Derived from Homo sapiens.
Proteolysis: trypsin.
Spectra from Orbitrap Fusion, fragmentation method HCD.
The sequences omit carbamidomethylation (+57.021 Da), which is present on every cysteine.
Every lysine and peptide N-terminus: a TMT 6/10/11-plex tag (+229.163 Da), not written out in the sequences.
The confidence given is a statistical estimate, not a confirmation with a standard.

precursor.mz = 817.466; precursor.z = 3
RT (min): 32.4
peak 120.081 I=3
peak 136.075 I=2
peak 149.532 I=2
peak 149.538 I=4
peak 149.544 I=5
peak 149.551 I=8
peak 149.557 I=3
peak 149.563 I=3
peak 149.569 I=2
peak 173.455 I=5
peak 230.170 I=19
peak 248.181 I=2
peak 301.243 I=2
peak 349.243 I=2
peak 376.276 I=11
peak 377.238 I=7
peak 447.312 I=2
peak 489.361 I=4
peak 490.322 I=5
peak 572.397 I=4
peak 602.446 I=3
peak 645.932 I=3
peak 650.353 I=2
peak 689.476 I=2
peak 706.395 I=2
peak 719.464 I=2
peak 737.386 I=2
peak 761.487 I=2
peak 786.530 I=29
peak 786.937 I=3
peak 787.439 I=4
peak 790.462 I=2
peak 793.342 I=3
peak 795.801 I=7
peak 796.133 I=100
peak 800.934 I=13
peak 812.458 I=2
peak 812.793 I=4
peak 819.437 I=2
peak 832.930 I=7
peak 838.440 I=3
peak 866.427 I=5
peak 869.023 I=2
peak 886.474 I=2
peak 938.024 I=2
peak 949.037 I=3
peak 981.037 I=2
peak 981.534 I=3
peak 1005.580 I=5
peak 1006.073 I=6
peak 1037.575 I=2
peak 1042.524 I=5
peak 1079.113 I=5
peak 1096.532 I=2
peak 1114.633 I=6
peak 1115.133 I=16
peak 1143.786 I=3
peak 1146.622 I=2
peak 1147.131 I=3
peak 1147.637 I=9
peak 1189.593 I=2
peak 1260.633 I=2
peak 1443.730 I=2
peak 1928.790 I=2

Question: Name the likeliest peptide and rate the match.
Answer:
- FLCSEM[+15.9949]FFKPSLIK (99%)

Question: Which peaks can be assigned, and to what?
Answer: 796.133 p-CH4SO^3, 786.530 y(5), 230.170 whole tag, 376.276 y(1), 377.238 b(1), 832.930 b(9)^2, 1006.073 y(13)-CH4SO^2+i, 866.427 b(5), 1005.580 y(13)-CH4SO^2, 490.322 b(2), 489.361 y(2), 572.397 y(6)^2, 981.534 y(12)^2+i, 949.037 y(12)-CH4SO^2, 645.932 y(7)^2, 120.081 imm F, 1143.786 y(6), 602.446 y(3), 650.353 b(3), 1037.575 y(13)^2, 689.476 y(4), 1096.532 b(7)-CH4SO, 719.464 y(8)^2, 349.243 a(1), 737.386 b(4), 981.037 y(12)^2

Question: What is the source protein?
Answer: Actin-like protein 7A (ACTL7A, Q9Y615), residues 316 to 329.

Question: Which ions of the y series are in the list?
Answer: y1, y2, y3, y4, y5, y6, y7, y8, y12 and y13.

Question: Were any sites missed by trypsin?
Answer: There are none.